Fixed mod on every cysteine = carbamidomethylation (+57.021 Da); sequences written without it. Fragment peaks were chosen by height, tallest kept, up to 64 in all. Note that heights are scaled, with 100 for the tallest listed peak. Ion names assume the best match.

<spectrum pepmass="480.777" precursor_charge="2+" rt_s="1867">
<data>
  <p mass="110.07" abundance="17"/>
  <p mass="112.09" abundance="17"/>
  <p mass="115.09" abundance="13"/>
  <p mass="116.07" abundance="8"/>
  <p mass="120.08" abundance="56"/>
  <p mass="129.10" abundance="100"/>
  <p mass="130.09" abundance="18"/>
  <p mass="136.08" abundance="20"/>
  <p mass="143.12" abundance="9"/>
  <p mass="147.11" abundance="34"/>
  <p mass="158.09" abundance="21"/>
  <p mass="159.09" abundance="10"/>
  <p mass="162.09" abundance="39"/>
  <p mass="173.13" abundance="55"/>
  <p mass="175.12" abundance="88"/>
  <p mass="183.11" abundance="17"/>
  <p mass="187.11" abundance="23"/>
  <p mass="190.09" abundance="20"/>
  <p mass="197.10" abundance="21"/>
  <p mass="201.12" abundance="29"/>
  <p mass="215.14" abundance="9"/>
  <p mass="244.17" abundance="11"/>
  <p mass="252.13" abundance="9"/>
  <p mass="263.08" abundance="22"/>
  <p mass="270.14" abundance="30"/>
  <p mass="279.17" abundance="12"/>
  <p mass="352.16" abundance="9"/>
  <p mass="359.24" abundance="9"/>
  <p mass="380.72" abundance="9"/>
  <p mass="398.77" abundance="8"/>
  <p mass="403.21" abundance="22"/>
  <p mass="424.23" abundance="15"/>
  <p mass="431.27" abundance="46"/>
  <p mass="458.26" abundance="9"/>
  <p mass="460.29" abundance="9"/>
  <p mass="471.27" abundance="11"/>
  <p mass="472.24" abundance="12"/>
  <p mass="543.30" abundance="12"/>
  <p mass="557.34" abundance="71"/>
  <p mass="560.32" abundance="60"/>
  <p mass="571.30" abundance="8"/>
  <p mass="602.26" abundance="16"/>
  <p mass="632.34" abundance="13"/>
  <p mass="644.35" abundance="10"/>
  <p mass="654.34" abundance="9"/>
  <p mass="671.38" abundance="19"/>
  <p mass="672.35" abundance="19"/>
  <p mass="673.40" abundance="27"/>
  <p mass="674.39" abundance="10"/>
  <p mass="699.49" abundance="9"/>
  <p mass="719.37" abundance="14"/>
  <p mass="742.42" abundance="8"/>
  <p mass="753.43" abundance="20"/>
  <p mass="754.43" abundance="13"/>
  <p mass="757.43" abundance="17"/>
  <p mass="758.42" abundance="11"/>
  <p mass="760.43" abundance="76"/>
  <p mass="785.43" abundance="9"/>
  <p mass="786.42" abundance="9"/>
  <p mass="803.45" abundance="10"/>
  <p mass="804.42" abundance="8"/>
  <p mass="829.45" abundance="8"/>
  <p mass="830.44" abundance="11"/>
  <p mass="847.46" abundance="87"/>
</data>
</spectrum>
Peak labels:
147.11 y1
431.27 y4
560.32 y5
673.40 y6
760.43 y7
380.72 y7²⁺
847.46 y8
424.23 y8²⁺
201.12 b2
129.10 y1-H2O
130.09 y1-NH3
742.42 y7-H2O
829.45 y8-H2O
830.44 y8-NH3
183.11 b2-H2O
270.14 b3-H2O
173.13 a2
112.09 imm. R-NH3
Match: ISSLEGRAK - 0.99
Formula: C40H73N13O14
Observed mass: 959.539 Da
Order not shown by the fragments: G6-A8

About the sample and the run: Recorded for this sample: run type: standard. Fragmentation mode: HCD. Sample: chemically synthesised peptides.